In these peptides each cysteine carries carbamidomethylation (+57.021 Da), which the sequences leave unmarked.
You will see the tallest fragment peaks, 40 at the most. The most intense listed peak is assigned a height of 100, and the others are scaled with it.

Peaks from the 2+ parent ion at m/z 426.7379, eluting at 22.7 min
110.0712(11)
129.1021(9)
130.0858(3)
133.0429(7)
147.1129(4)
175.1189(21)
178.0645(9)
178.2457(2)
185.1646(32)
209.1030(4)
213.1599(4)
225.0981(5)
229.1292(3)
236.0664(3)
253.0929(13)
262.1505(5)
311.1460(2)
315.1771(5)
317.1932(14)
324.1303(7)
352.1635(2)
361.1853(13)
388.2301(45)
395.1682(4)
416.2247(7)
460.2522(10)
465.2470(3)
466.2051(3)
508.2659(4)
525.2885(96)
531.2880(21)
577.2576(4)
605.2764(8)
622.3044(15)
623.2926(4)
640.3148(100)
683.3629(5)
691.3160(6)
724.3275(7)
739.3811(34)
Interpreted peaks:
ion	m/z
y6	640.3148
y5	525.2885
y4	388.2301
y7	739.3811
a2	185.1646
y1	175.1189
y6-H2O	622.3044
y3	317.1932
int(DH)	253.0929
imm H	110.0712
int(DHA)	324.1303
int(DH-CO)	225.0981
b2	213.1599
int(HA)	209.1030
y5-NH3	508.2659
y6-NH3	623.2926
int(DHAA)	395.1682
y2-NH3	229.1292
b4	465.2470
int(VDH)	352.1635
Peptide call: LVDHAAAR [0.99]
Modified residues: none; Theoretical neutral mass: 851.4613 Da
Looks chimeric with: CCAVADR (2+), giving y3 361.1853, y4 460.2522, y5 531.2880, y6 691.3160

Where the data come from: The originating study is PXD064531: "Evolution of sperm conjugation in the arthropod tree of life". Sample details: organism: Cuerna striata; material: spermatostyles (pooled from several males); extract: SDS-PAGE gel slice, in-gel tryptic digest; fraction: gel slice 2. Proteins were digested with trypsin. Data acquired on Orbitrap Fusion Lumos.